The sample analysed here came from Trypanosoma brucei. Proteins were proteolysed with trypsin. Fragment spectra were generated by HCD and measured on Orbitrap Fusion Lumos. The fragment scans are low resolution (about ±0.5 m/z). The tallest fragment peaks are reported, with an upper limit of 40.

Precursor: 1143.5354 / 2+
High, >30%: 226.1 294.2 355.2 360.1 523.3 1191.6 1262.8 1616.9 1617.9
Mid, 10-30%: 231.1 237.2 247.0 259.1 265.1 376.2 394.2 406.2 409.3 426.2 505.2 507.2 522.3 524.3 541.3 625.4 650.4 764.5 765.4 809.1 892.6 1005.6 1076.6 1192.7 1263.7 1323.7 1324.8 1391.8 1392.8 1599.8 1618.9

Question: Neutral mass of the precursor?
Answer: Subtract 1.00728 from the m/z and multiply the result by 2: 2285.056 Da.

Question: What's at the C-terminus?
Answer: Lysine, K.

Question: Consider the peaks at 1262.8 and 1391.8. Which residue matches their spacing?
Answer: The match is glutamate (E): gap 129.0, residue mass 129.0.

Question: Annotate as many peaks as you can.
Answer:
- y2, 294.2
- y3, 409.3
- y4, 522.3
- y5, 650.4
- y6, 764.5
- y7, 892.6
- y8, 1005.6
- y9, 1076.6
- y10, 1191.6
- y11, 1262.8
- y12, 1391.8
- y14, 1616.9
- y14++, 809.1
- b2, 265.1
- b3, 394.2
- b4, 523.3
- y14-NH3, 1599.8
- b2-H2O, 247.0
- b3-H2O, 376.2
- b4-H2O, 505.2
- a2, 237.2
- b4 isotope, 524.3
- y10 isotope, 1192.7
- y11 isotope, 1263.7
- y12 isotope, 1392.8
- y14 isotope, 1617.9

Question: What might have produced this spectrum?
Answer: YTEEFPQEADALQNQLDFK (secure)

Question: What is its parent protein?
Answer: Transketolase (Tb08.11J15.550, Q57YL8), residues 317 to 335.

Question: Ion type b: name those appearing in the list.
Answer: b2, b3 and b4.

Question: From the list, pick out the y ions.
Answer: y2, y3, y4, y5, y6, y7, y8, y9, y10, y11, y12 and y14.

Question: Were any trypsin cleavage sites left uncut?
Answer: Count: 0.